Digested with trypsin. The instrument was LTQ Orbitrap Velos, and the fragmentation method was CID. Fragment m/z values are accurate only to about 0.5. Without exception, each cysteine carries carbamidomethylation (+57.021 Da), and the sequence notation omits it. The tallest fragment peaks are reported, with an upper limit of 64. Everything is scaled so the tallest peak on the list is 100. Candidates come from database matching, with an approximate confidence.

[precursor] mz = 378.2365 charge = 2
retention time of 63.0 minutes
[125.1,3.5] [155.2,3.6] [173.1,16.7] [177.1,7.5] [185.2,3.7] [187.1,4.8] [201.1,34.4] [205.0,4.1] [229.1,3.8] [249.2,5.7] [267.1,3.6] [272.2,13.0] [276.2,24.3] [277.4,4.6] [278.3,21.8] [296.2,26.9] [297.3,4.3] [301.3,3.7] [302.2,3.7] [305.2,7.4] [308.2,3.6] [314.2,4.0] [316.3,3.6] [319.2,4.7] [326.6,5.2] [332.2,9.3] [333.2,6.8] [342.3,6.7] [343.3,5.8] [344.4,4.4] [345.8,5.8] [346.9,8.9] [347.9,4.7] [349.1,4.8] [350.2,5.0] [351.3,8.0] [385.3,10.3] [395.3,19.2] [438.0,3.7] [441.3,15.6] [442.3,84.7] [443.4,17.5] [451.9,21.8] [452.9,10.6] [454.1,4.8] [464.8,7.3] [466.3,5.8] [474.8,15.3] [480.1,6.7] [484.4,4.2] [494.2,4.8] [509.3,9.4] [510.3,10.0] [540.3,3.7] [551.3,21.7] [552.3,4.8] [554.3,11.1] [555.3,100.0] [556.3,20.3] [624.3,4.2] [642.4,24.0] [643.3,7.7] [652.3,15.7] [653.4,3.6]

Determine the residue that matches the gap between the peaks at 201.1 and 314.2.
It works out to 113.1, which fits leucine or isoleucine (L/I) (residue mass 113.1).

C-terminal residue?
Arginine, R.

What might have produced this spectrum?
LSLGLSR[+10.0083]
Confidence in the match: secure

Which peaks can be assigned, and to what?
173.1 = a2, 185.2 = y1, 201.1 = b2, 272.2 = y2, 278.3 = y5++, 296.2 = b3-H2O, 314.2 = b3, 385.3 = y3, 442.3 = y4, 443.4 = y4 13C, 466.3 = b5-H2O, 484.4 = b5, 555.3 = y5, 556.3 = y5 13C, 624.3 = y6-H2O, 642.4 = y6, 643.3 = y6 13C

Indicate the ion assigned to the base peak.
Assignment for m/z 555.3: y5, i.e. the last 5 residues (LGLSR), charge 1+.

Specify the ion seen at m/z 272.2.
The identity of the m/z 272.2 peak is y2: the last 2 residues (SR), charge 1+.

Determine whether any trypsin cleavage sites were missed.
Missed cleavages: none.

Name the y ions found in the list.
y1, y2, y3, y4, y5 and y6.